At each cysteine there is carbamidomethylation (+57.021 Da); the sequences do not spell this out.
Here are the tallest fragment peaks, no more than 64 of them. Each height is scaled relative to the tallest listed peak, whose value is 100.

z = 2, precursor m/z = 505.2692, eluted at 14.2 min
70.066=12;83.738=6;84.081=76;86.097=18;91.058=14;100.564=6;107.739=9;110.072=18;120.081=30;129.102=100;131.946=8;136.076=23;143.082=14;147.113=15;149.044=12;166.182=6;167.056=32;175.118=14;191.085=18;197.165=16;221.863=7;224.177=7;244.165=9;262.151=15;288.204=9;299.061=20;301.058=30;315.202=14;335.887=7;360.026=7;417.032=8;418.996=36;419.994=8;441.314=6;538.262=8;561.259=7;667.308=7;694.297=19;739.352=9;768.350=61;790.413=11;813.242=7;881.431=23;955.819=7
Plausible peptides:
1. KLTEFESR (confidence 99%)
Backbone bonds with an ion: 6 of 7; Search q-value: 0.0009; Source protein: Uncharacterized protein (ASPBRDRAFT_341015, A0A1L9U753); Position in protein: 998-1005; Precursor neutral mass: 1008.524 Da
Assigned peaks: 175.118 -> y1 | 262.151 -> y2 | 538.262 -> y4 | 667.308 -> y5 | 768.350 -> y6 | 881.431 -> y7 | 224.177 -> b2-H2O | 84.081 -> K-NH3 immonium | 86.097 -> L/I immonium | 120.081 -> F immonium

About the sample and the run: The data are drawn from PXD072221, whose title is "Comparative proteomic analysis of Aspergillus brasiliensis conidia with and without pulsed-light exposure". Source species: Aspergillus brasiliensis CBS 101740. Experimental condition: strain: CBS 101740; material: conidia; treatment: untreated control; dose: 0 J/cm2. Digestion of the proteins employed trypsin. These spectra were measured on Q Exactive HF.